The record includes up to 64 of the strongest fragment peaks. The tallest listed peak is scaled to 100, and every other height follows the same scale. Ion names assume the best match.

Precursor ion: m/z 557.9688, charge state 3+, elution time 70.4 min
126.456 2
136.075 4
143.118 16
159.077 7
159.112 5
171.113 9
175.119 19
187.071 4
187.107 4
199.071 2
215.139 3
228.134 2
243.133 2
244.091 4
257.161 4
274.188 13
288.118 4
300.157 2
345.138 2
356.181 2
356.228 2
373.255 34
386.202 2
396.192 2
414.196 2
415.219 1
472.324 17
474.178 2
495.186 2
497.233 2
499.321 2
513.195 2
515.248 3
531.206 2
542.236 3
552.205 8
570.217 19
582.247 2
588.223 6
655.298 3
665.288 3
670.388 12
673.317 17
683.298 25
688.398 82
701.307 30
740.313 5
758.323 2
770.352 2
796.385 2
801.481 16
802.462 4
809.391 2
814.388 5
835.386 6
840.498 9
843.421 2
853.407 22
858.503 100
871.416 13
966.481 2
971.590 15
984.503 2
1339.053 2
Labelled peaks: [(858.503, "y8"), (688.398, "y6"), (373.255, "y3"), (701.307, "b8"), (683.298, "b8-H2O"), (853.407, "b10-H2O"), (175.119, "y1"), (570.217, "b7-H2O"), (472.324, "y4"), (673.317, "a8"), (143.118, "GI-CO internal"), (801.481, "y7"), (971.590, "y9"), (274.188, "y2"), (871.416, "b10"), (670.388, "y6-H2O"), (840.498, "y8-H2O"), (171.113, "GI internal"), (159.077, "b2"), (588.223, "b7"), (159.112, "SV-CO internal"), (814.388, "b9"), (257.161, "y2-NH3"), (187.071, "GE internal"), (244.091, "GEG internal"), (187.107, "SV internal"), (288.118, "b3"), (215.139, "LE-CO internal"), (243.133, "LE internal"), (513.195, "b6-H2O"), (966.481, "b11-H2O"), (300.157, "GLE internal"), (796.385, "b9-H2O"), (356.228, "y3-NH3"), (474.178, "b5"), (843.421, "a10"), (345.138, "b4"), (531.206, "b6"), (984.503, "b11"), (228.134, "GGI internal"), (415.219, "ESVV internal")]
Interpretation: TGEGEGGIIGLESVVVR
Posterior probability: 99%
Calculated monoisotopic mass: 1670.8839 Da
Precursor mass error: +0.4 ppm
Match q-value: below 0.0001
Protein's organism: Sordaria macrospora
Measured neutral mass: 1670.885 Da
Stretches of unproven order: T1-G2, E12-S13

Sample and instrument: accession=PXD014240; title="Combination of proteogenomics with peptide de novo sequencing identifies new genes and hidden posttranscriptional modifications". Sample: Sordaria macrospora. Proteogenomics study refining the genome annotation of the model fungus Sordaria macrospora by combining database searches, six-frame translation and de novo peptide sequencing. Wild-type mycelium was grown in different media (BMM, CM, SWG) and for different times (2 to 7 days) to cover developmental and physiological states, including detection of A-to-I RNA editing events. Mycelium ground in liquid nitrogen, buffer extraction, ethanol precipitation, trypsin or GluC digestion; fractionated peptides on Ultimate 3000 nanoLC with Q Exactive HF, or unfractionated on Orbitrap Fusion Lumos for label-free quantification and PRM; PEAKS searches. The sample was digested using trypsin.